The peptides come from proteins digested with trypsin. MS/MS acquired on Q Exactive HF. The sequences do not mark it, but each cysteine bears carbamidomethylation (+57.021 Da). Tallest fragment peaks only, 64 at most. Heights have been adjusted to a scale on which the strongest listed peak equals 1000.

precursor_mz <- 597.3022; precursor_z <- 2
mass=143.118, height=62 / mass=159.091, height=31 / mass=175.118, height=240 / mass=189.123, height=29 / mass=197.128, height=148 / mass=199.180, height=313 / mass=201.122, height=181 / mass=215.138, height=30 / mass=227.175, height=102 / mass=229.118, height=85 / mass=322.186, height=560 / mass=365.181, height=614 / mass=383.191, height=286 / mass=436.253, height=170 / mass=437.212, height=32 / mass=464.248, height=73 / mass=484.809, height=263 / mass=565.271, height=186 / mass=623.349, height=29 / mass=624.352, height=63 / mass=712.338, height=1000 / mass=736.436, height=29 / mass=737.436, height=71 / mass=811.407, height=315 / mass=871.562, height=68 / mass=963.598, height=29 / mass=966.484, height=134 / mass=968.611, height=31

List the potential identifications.
[Gln->pyro-Glu]-QIGTVFQDFR
Estimated confidence: confident, 99%

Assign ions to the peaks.
  175.12 y1
  197.13 a2
  201.12 internal-TV
  322.19 y2
  365.18 b4-H2O
  383.19 b4
  437.21 y3
  464.25 b5-H2O
  565.27 y4
  712.34 y5
  811.41 y6

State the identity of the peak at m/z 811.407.
What appears at m/z 811.407 is y6, namely the last 6 residues (VFQDFR), charge 1+.

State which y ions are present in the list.
y1, y2, y3, y4, y5 and y6.

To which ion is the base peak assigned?
Identity of m/z 712.338: y5 - the last 5 residues (FQDFR), charge 1+.

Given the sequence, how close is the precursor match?
The error is +1.8 ppm, given a calculated m/z of 597.3011.